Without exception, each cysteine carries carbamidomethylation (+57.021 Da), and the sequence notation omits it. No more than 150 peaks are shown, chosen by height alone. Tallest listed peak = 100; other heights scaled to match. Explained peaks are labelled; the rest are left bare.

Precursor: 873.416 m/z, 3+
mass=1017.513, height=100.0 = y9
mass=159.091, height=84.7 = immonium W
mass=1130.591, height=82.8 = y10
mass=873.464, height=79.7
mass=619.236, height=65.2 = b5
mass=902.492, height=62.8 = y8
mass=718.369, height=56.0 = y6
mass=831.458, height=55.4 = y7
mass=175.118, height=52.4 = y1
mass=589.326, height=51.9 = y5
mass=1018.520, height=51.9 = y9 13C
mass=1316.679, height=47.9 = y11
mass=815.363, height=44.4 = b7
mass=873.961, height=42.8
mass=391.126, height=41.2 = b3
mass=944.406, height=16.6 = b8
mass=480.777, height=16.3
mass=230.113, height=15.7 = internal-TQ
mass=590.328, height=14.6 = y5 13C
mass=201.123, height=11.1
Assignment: M[Oxidation]QDLDPVETQEWLDALESVLDR [99%]
Molecular formula: C112H176N28O42S | Calculated monoisotopic mass: 2617.2218 Da | Protein: Pyruvate dehydrogenase E1 component (aceE, Q59637) | Residues: 1-22 | Organism: Pseudomonas aeruginosa

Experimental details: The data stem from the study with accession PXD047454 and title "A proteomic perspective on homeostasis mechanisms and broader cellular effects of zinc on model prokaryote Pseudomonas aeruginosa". The sample was obtained from Pseudomonas aeruginosa PAO1. Sample conditions: material: cells; medium: M9 minimal medium; time: 16 h (mid-log phase). Proteins were cut into peptides with trypsin. Measurements were performed with Q Exactive as the instrument.